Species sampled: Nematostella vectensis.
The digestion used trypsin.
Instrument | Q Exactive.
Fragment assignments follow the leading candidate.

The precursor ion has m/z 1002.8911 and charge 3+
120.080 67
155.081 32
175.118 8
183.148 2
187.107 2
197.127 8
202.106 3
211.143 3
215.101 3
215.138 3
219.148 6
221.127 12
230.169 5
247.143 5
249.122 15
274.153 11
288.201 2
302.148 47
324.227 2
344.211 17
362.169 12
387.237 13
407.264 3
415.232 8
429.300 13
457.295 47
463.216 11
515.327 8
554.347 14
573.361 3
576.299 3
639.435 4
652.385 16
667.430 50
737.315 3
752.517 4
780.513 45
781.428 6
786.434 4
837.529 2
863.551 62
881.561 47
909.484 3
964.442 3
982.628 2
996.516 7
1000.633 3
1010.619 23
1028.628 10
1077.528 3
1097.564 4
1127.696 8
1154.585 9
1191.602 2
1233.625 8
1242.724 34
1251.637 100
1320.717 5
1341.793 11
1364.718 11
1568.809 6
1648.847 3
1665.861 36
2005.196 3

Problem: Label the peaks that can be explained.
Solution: 175.118 y_1 | 288.201 y_2 | 515.327 y_5 | 652.385 y_6 | 781.428 y_7 | 909.484 y_8 | 996.516 y_9 | 1097.564 y_10 | 1154.585 y_11 | 1251.637 y_12 | 1364.718 y_13 | 1568.809 y_15 | 1665.861 y_16 | 344.211 b_1 | 457.295 b_2 | 554.347 b_3 | 667.430 b_4 | 780.513 b_5 | 881.561 b_6 | 1028.628 b_7 | 1127.696 b_8 | 1242.724 b_9 | 1341.793 b_10 | 1233.625 y_12-H2O | 1648.847 y_16-NH3 | 863.551 b_6-H2O | 1010.619 b_7-H2O | 429.300 a_2 | 639.435 a_4 | 752.517 a_5 | 1000.633 a_7 | 155.081 int. PG | 183.148 int. IP-CO | 187.107 int. VD-CO | 197.127 int. VP | 211.143 int. IP | 215.101 int. VD | 215.138 int. IT | 219.148 int. FV-CO | 221.127 int. TF-CO | 247.143 int. FV | 249.122 int. TF | 302.148 int. PGF | 324.227 int. IPI | 362.169 int. FVD | 415.232 int. PGFL | 463.216 int. TFVD | 120.080 immonium F | 230.169 tag ion

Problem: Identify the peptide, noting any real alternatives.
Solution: (tmt)-NIPIITFVDVPGFLPGTSQEHGGIIR 99%

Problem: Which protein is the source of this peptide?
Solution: Propionyl-CoA carboxylase beta chain, mitochondrial (NEMVEDRAFT_v1g188859, A7SED5), residues 393 to 418.